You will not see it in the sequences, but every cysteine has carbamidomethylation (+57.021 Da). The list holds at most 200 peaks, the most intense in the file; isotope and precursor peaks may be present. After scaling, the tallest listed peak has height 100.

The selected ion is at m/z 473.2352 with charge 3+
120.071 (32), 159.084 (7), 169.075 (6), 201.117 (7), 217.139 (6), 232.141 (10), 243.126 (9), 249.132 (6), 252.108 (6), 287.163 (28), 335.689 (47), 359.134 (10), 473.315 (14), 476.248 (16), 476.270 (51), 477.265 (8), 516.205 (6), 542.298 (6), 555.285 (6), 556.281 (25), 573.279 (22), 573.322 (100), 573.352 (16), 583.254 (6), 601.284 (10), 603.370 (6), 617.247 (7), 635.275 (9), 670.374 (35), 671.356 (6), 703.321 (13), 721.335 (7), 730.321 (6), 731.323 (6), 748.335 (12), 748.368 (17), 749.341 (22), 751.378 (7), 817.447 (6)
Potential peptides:
* WGDIEFPPPFGR (99%)
Chemical formula: C69H92N16O17; Mass error: +0.8 ppm; Explained intensity: 54%; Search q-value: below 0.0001; From protein: ATP-citrate synthase (ACLY, P53396); Neutral mass: 1416.684 Da
Assigned peaks:
- y(2), 232.14
- y(5)^2, 287.16
- y(6)^2, 335.69
- b(3), 359.13
- y(4), 476.27
- y(5)-17, 556.28
- y(5), 573.32
- b(5)-18, 583.25
- y(6), 670.37
- b(6)-18, 730.32
- b(6), 748.34
- y(7), 817.45

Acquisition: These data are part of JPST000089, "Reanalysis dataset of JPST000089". Sample from Homo sapiens. The peptides result from digestion with trypsin. The data come from TripleTOF 5600.